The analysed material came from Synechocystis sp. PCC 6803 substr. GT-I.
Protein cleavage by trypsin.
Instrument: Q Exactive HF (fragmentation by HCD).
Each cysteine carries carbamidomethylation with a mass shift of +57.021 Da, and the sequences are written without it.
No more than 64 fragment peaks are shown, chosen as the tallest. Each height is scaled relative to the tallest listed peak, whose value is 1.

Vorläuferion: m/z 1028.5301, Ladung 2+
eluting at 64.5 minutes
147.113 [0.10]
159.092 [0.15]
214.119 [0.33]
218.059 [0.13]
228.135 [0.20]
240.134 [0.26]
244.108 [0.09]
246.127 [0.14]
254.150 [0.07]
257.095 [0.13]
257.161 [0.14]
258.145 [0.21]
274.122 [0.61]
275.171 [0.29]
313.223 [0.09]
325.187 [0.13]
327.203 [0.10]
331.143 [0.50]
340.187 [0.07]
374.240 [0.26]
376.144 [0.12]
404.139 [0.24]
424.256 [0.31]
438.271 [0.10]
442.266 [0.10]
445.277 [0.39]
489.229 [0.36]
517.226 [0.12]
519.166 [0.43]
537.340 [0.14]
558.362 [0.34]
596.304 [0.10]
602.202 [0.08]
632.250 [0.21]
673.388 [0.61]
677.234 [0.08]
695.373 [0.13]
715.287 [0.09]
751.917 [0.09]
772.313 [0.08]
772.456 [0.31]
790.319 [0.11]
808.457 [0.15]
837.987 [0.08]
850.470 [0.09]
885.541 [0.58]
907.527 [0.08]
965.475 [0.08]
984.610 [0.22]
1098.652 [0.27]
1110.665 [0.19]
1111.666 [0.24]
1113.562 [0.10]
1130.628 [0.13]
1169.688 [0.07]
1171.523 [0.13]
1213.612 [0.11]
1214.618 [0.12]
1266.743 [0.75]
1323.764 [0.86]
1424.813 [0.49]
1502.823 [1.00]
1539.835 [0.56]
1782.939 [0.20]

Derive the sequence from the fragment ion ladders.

Since the precursor at m/z 1028.5301 has charge 2+, its neutral mass is 2055.046 Da.

y-ion ladder, read starting at the C-terminus, from H2O plus a proton (19.018):
y1 147.113: +128.095 = K
y2 275.171: +128.058 = Q
y3 374.240: +99.069 = V
y4 445.277: +71.037 = A
y5 558.362: +113.085 = L/I
y6 673.388: +115.026 = D
y7 772.456: +99.068 = V
y8 885.541: +113.085 = L/I
y9 984.610: +99.069 = V
y10 1098.652: +114.042 = N
y11 1169.688: +71.036 = A
y12 1266.743: +97.055 = P
y13 1323.764: +57.021 = G
y14 1424.813: +101.049 = T
y15 1539.835: +115.022 = D
y17 1782.939: +243.104 = a gap, perhaps D + K, or D + Q, or E + N, or G + W
The whole peptide (MH+) lies 273.11 above the last y ion, matching a gap, perhaps C(+57.02) + L/I, or S + W

b ladder from the N-terminus, baseline proton = 1.007:
b2 274.122: +273.115 = a gap, perhaps C(+57.02) + L/I, or S + W
b3 331.143: +57.021 = G
b4 517.226: +186.083 = W
b5 632.250: +115.024 = D
b7 790.319: +158.069 = a gap, perhaps A + S, or G + T
b? 1171.523: +381.204 = a gap (residues unknown)

That gives [gap 273.115]GWDTGPANVLVDLAVQK; these steps do not settle the rest. Each L may be isoleucine.

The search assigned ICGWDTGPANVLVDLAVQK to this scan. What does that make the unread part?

The gap of 273.115 is IC(+57.02), calculated 273.115.
Calculated mass 2055.046 Da; observed 2055.046 Da.

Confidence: 0.99
Annotated peaks: 147.113: y1 | 159.092: immonium W | 214.119: internal-NV | 218.059: internal-CG | 244.108: internal-GW | 246.127: a2 | 257.161: y2-H2O | 258.145: y2-NH3 | 274.122: b2 | 275.171: y2 | 327.203: internal-NVL | 331.143: b3 | 374.240: y3 | 404.139: internal-CGW | 445.277: y4 | 489.229: a4 | 517.226: b4 | 519.166: internal-CGWD | 558.362: y5 | 632.250: b5 | 673.388: y6 | 715.287: b6-H2O | 772.313: b7-H2O | 772.456: y7 | 790.319: b7 | 885.541: y8 | 984.610: y9 | 1098.652: y10 | 1169.688: y11 | 1171.523: b11 | 1266.743: y12 | 1323.764: y13 | 1424.813: y14 | 1539.835: y15 | 1782.939: y17
Likely co-fragmented peptide: VAGLTIPELNQILVSQYAK (2+), giving 228.135: b3 | 442.266: b5 | 596.304: y5 | 695.373: y6 | 808.457: y7 | 1502.823: y13